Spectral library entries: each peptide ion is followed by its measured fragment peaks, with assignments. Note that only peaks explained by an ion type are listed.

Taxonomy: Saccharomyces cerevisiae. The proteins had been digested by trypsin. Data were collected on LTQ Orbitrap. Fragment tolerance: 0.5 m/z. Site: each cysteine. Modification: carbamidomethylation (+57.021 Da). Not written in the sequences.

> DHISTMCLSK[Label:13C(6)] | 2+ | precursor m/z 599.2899
235.2, 4 b2-H2O+; 253.1, 34 b2+; 336.3, 3 y3-NH3+; 348.3, 9 b3-H2O+; 366.2, 29 b3+; 367.3, 1 b3+ isotope; 453.2, 3 b4+; 513.4, 4 y4+
541.9, 17 y9++; 590.5, 100 parent-H2O++; 644.4, 3 y5+; 685.3, 3 b6+; 745.5, 7 y6+; 832.4, 66 y7+; 945.5, 44 y8+; 946.6, 2 y8+ isotope
Match confidence: confident, 99%